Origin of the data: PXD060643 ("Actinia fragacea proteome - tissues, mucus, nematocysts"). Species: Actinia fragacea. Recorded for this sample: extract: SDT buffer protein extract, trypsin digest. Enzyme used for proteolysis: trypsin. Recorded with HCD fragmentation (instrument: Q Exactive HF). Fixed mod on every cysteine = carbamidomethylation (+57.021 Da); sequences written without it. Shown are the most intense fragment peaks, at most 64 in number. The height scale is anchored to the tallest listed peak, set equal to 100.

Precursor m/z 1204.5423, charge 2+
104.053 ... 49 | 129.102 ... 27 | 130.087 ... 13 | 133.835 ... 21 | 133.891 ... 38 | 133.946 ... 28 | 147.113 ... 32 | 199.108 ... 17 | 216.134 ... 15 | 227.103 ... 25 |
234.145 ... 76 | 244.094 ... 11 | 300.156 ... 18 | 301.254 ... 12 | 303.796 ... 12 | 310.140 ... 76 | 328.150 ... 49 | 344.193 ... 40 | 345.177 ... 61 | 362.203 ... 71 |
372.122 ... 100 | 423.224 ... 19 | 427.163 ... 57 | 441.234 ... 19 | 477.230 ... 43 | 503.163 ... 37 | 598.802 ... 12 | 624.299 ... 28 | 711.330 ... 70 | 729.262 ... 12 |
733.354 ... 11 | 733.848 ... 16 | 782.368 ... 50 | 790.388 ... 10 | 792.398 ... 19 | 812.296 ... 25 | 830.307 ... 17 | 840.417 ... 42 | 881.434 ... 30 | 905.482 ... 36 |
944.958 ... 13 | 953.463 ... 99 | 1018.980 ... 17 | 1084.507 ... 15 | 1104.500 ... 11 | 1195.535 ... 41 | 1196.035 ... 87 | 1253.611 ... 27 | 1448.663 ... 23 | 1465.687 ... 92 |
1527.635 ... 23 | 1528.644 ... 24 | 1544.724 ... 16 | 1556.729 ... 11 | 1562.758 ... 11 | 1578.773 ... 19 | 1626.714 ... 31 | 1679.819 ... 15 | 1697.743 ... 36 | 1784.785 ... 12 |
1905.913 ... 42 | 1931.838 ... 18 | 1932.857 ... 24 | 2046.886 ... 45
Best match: [-17.0265]-QEMMPETLPDRSEVASFDQSK
How sure: firm, 99%
Modifications: cyclisation to pyroglutamate on the N-terminus | Molecular formula: C101H158N26O38S2 | Monoisotopic mass: 2407.0672 Da | Neutral mass: 2407.070 Da | Order not fixed by the main ion series: Q1-E2, P5-E6, P9-D10, R11-E13
Marked peaks:
ion	m/z
b(3)+	372.122
y(17)++	953.463
y(13)+	1465.687
prec-NH3++	1196.035
internal PET-H2O	310.140
y(2)+	234.145
y(3)+	362.203
y(6)+	711.330
y(3)-NH3+	345.177
y(7)+	782.368
internal PET	328.150
immonium M	104.053
b(18)+	2046.886
y(4)+	477.230
y(17)+	1905.913
y(15)++	840.417
prec-H2O++	1195.535
y(3)-H2O+	344.193
b(4)+	503.163
b(15)+	1697.743
y(1)+	147.113
b(14)+	1626.714
y(8)+	881.434
y(5)+	624.299
y(11)+	1253.611
y(1)-H2O+	129.102
internal PE	227.103
b(7)-H2O+	812.296
b(17)+ iso1	1932.857
b(13)+ iso1	1528.644
b(13)+	1527.635
y(13)-NH3+	1448.663
y(14)+	1578.773
internal PETL	441.234
b(17)+	1931.838
internal EVA	300.156
internal PE-CO	199.108
y(18)++	1018.980
b(7)+	830.307
y(15)+	1679.819
y(19)++	1084.507
y(2)-H2O+	216.134
y(1)-NH3+	130.087
y(17)-NH3++	944.958
b(6)+	729.262
b(16)+	1784.785
internal DQ	244.094
y(13)++	733.354